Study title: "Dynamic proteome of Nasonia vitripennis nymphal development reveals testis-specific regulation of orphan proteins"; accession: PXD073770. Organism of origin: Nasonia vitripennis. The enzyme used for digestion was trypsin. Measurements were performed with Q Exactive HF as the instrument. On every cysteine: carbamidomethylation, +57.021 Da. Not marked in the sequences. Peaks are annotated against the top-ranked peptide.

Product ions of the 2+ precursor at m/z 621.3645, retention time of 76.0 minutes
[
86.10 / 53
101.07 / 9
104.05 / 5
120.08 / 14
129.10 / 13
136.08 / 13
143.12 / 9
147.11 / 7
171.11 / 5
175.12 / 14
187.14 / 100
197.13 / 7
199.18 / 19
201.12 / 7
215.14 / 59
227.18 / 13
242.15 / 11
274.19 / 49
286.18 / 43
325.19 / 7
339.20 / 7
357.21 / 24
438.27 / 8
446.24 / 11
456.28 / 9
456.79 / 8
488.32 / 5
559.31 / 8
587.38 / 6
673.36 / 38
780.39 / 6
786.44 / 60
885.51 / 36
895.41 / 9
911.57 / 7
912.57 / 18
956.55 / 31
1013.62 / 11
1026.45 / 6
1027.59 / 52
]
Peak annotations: 187.14 [a2]; 786.44 [y7]; 215.14 [b2]; 86.10 [Imm-L/I]; 1027.59 [y10]; 274.19 [y2]; 286.18 [b3]; 673.36 [y6]; 885.51 [y8]; 956.55 [y9]; 357.21 [b4]; 175.12 [y1]; 446.24 [y4]; 242.15 [int(AAV)]; 456.28 [b5]; 143.12 [int(AV-CO)]; 559.31 [y5]; 438.27 [b5-H2O]; 197.13 [b2-H2O]; 339.20 [b4-H2O]; 171.11 [int(AV)]
Candidate peptides:
  TLAAVLNLGDVR	confident
Modifications: none; Explained intensity: 78%; Backbone bonds with an ion: 9 of 11; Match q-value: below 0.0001; Order taken from the database: T1-L2, G9-D10